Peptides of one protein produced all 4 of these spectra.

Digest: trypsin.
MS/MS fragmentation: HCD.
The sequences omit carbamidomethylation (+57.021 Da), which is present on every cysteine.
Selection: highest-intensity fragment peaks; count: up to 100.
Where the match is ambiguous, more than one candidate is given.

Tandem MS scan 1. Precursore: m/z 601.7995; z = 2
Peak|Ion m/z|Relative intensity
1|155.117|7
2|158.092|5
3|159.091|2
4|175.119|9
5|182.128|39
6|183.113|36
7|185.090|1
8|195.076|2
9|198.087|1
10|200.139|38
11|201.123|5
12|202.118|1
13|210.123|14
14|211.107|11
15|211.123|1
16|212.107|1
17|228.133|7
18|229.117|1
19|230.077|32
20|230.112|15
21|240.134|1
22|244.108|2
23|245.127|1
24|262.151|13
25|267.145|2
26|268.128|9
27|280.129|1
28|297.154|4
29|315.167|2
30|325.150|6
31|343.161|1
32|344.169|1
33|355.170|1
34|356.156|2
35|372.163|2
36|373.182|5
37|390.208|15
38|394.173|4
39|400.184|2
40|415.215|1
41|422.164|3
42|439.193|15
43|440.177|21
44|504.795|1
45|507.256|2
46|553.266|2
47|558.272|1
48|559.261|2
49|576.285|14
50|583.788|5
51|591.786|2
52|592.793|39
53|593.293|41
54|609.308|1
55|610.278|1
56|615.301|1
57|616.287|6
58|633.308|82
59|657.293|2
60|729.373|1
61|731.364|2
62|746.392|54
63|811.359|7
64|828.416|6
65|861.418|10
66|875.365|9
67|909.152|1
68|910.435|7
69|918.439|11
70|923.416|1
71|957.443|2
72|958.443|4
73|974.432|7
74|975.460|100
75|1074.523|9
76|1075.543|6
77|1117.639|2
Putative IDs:
1. QVGGDIGWQSR (very high, 99%)
Ions assigned: 158.092 = y1-NH3, 159.091 = immonium W, 175.119 = y1, 200.139 = a2, 201.123 = internal-DI-CO, 210.123 = b2-H2O, 211.107 = b2-NH3, 228.133 = b2, 229.117 = internal-DI, 230.077 = internal-GGD, 244.108 = internal-GW, 262.151 = y2, 267.145 = b3-H2O, 268.128 = b3-NH3, 325.150 = b4-NH3, 343.161 = internal-GGDI, 372.163 = internal-GWQ, 373.182 = y3-NH3, 390.208 = y3, 439.193 = b5-H2O, 440.177 = b5-NH3, 558.272 = y4-H2O, 559.261 = y4-NH3, 576.285 = y4, 592.793 = precursor-H2O(2+), 593.293 = precursor-H2O(2+) isotope, 610.278 = b7-NH3, 615.301 = y5-H2O, 616.287 = y5-NH3, 633.308 = y5, 746.392 = y6, 861.418 = y7, 918.439 = y8, 957.443 = y9-H2O, 958.443 = y9-NH3, 975.460 = y9, 1074.523 = y10

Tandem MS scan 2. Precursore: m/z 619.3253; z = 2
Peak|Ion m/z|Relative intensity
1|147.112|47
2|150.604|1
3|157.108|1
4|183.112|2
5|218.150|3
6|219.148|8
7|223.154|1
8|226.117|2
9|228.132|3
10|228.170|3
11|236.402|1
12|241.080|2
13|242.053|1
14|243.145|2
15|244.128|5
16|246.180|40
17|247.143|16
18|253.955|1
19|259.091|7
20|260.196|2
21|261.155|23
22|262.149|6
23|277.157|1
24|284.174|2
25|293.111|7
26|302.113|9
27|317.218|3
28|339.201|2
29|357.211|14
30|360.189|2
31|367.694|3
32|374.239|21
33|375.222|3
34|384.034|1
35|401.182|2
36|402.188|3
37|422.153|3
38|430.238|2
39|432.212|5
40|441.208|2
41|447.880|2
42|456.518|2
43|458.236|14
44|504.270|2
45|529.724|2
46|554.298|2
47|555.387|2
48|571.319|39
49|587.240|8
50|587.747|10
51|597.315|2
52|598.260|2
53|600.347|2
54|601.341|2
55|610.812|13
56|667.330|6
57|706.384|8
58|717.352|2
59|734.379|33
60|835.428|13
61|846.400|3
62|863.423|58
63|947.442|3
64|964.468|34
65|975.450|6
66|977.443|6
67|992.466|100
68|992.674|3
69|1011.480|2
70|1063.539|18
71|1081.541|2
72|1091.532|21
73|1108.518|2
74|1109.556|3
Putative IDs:
1. RATEIYEEVK (very high, 99%)
Ions assigned: 147.112 = y1, 228.170 = y2-H2O, 241.080 = internal-EE-H2O, 246.180 = y2, 259.091 = internal-EE, 277.157 = b5-H2O(2+), 293.111 = internal-YE, 357.211 = y3-H2O, 367.694 = b6(2+), 375.222 = y3, 422.153 = internal-YEE, 430.238 = a4, 432.212 = b7(2+), 441.208 = b4-NH3, 458.236 = b4, 504.270 = y4, 554.298 = b5-NH3, 571.319 = b5, 610.812 = precursor-NH3(2+), 667.330 = y5, 706.384 = a6, 717.352 = b6-NH3, 734.379 = b6, 835.428 = a7, 846.400 = b7-NH3, 863.423 = b7, 964.468 = a8, 975.450 = b8-NH3, 992.466 = b8, 1063.539 = y9-H2O, 1081.541 = y9, 1091.532 = b9

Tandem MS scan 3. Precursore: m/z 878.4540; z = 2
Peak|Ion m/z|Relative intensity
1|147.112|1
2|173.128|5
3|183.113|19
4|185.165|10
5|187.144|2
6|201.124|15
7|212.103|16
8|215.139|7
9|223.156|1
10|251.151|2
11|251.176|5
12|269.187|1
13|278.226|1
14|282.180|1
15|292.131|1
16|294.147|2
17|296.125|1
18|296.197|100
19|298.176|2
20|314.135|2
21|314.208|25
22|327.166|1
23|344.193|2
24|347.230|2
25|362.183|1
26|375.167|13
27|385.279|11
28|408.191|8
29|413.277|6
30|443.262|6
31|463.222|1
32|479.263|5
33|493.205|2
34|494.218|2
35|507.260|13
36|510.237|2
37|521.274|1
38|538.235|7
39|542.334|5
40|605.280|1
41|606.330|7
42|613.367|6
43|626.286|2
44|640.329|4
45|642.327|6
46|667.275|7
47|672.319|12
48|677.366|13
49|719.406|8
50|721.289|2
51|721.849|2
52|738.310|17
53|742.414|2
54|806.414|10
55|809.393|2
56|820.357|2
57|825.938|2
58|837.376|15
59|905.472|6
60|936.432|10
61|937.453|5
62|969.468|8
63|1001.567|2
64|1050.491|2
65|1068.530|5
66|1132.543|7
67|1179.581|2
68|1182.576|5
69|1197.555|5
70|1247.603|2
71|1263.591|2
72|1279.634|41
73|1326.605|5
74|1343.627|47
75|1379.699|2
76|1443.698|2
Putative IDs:
1. VTLVPNYYEAVVNM(ox)K (very high, 99%)
Ions assigned: 147.112 = y1, 173.128 = a2, 183.113 = b2-H2O, 187.144 = internal-TL-CO, 201.124 = b2, 212.103 = internal-PN, 215.139 = internal-TL, 294.147 = y2, 296.197 = b3-H2O, 314.208 = b3, 344.193 = y3-CH4SO, 375.167 = internal-PNY, 385.279 = a4, 408.191 = y3, 413.277 = b4, 443.262 = y4-CH4SO, 463.222 = internal-YEAV, 507.260 = y4, 542.334 = y5-CH4SO, 606.330 = y5, 613.367 = y6-CH4SO, 667.275 = internal-PNYYE, 672.319 = y11(2+), 677.366 = y6, 721.849 = y12(2+), 738.310 = internal-PNYYEA, 742.414 = y7-CH4SO, 806.414 = y7, 905.472 = y8-CH4SO, 969.468 = y8, 1068.530 = y9-CH4SO, 1132.543 = y9, 1182.576 = y10-CH4SO, 1279.634 = y11-CH4SO, 1326.605 = y11-NH3, 1343.627 = y11

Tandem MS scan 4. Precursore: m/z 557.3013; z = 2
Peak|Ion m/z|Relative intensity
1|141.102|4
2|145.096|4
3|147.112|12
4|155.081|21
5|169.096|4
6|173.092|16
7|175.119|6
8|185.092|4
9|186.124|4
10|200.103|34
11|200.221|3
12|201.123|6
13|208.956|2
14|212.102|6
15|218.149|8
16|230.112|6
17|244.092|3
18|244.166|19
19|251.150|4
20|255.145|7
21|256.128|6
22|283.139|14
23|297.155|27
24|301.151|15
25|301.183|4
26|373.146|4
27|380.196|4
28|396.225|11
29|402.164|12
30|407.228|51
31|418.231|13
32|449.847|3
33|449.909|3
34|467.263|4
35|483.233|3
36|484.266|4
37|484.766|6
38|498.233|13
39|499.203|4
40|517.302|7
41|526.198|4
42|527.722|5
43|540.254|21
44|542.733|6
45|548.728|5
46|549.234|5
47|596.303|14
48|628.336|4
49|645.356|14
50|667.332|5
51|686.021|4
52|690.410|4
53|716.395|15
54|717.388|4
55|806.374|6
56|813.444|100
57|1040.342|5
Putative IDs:
1. AGATPAQVAEAK (very high, 99%)
Ions assigned: 141.102 = internal-PA-CO, 145.096 = internal-AT-CO, 147.112 = y1, 155.081 = internal-AT-H2O, 169.096 = internal-PA, 173.092 = internal-AT, 200.103 = b3, 201.123 = y2-NH3, 212.102 = internal-GAT-H2O, 218.149 = y2, 230.112 = internal-GAT, 283.139 = b4-H2O, 297.155 = internal-PAQ, 301.151 = b4, 380.196 = b5-H2O, 396.225 = internal-PAQV, 407.228 = y8(2+), 418.231 = y4, 467.263 = internal-PAQVA, 484.266 = y10-H2O(2+), 517.302 = y5, 596.303 = internal-PAQVAE, 628.336 = y6-NH3, 645.356 = y6, 716.395 = y7, 813.444 = y8

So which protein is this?
peptidylprolyl isomerase (B9G79_00065, A0A1Z3N3N2, Bdellovibrio bacteriovorus).

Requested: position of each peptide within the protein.
AGATPAQVAEAK (134-145), RATEIYEEVK (147-156), QVGGDIGWQSR (177-187), VTLVPNYYEAVVNMK (188-202).

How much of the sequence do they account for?
18% of the sequence (48 out of 269 residues).